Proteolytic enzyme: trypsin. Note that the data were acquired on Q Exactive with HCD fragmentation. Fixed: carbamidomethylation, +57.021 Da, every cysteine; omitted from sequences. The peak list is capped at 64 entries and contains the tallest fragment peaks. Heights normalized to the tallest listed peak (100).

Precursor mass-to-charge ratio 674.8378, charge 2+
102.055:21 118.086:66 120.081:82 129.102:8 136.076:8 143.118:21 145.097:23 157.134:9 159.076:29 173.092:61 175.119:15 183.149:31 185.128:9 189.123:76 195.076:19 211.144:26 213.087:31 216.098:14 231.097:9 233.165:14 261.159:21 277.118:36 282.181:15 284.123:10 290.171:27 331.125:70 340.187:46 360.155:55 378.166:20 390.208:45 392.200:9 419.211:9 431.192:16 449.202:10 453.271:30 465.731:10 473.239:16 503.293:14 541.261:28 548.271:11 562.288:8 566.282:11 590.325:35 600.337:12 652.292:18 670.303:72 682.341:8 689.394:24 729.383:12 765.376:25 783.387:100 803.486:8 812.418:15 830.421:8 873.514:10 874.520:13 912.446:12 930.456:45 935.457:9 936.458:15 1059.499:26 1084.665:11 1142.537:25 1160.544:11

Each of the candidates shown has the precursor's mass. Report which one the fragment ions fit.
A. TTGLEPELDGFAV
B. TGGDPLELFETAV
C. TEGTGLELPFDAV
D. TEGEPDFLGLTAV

The answer is B.

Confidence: 99%
Peak assignments: 783.387 is b8 | 120.081 is imm. F | 189.123 is y2 | 670.303 is b7 | 331.125 is b4 | 118.086 is y1 | 173.092 is int TA | 360.155 is int FET-H2O | 340.187 is int PLE | 930.456 is b9 | 277.118 is int FE | 183.149 is int PL-CO | 213.087 is int DP | 453.271 is int PLEL | 159.076 is b2 | 541.261 is b6 | 290.171 is y3 | 211.144 is int PL | 1059.499 is b10 | 765.376 is b8-H2O | 1142.537 is b11-H2O | 145.097 is int TA-CO | 102.055 is imm. E | 261.159 is int LF | 378.166 is int FET | 652.292 is b7-H2O | 216.098 is b3 | 233.165 is int LF-CO | 912.446 is b9-H2O | 729.383 is int PLELFE | 600.337 is int PLELF | 566.282 is y5 | 548.271 is y5-H2O | 1160.544 is b11 | 449.202 is int FETA | 231.097 is int ET | 419.211 is y4